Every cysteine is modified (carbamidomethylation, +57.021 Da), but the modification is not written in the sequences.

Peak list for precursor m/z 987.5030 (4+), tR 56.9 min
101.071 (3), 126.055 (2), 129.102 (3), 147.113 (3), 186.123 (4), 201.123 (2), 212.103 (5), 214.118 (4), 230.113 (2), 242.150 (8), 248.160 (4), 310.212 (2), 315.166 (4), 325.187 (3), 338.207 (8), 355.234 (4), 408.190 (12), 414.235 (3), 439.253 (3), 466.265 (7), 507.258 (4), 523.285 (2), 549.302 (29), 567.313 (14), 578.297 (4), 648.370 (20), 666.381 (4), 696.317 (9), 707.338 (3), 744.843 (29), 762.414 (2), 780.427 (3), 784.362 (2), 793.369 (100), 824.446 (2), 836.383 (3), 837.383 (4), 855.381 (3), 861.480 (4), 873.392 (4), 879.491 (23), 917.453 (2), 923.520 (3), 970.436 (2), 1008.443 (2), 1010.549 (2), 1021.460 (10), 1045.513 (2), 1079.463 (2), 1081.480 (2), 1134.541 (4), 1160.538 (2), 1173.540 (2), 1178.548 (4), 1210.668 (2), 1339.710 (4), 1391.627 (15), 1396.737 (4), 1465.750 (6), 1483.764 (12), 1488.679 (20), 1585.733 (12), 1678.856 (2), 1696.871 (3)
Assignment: (-17.03)-QLLQTVNVPIIDGAKEVSSLEGSPPPCLGQEEAVCTK
Estimated confidence: secure, 99%
Modifications: cyclisation to pyroglutamate on the N-terminus
Formula: C170H280N44O59S2
Monoisotopic mass: 3945.9704 Da
Precursor mass error: +3.2 ppm
Matched intensity: 86%
Protein: A-kinase anchor protein 12 (AKAP12, Q02952)
Residues: 1373-1409
Organism: Homo sapiens
Observed mass: 3945.983 Da
What each peak is: y14(2+) = 793.369 | y13(2+) = 744.843 | b5-H2O = 549.302 | b8 = 879.491 | y13 = 1488.679 | b6-H2O = 648.370 | y12 = 1391.627 | b5 = 567.313 | y3 = 408.190 | y14 = 1585.733 | b29-NH3(2+) = 1483.764 | y9 = 1021.460 | y12(2+) = 696.317 | b3 = 338.207 | LQ internal = 242.150 | b4 = 466.265 | QT-H2O internal = 212.103 | VN internal = 214.118 | y4 = 507.258 | TVN internal = 315.166 | y22-H2O(2+) = 1178.548 | VN-CO internal = 186.123 | y2 = 248.160 | y10 = 1134.541 | b6 = 666.381 | b8-H2O = 861.480 | y5 = 578.297 | LLQ internal = 355.234 | y7 = 836.383 | imm(Q) = 101.071 | TVNV internal = 414.235 | b7 = 780.427 | y6 = 707.338 | PIID internal = 439.253 | y1-H2O = 129.102 | y1 = 147.113 | b7-H2O = 762.414 | TV internal = 201.123 | a3 = 310.212 | QT internal = 230.113 | y14-H2O(2+) = 784.362

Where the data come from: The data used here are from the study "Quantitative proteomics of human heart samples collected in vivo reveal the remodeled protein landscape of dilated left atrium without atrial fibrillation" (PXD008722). Species of origin: Homo sapiens. For digestion, trypsin was used. Tandem mass spectra were obtained on Q Exactive by means of HCD fragmentation.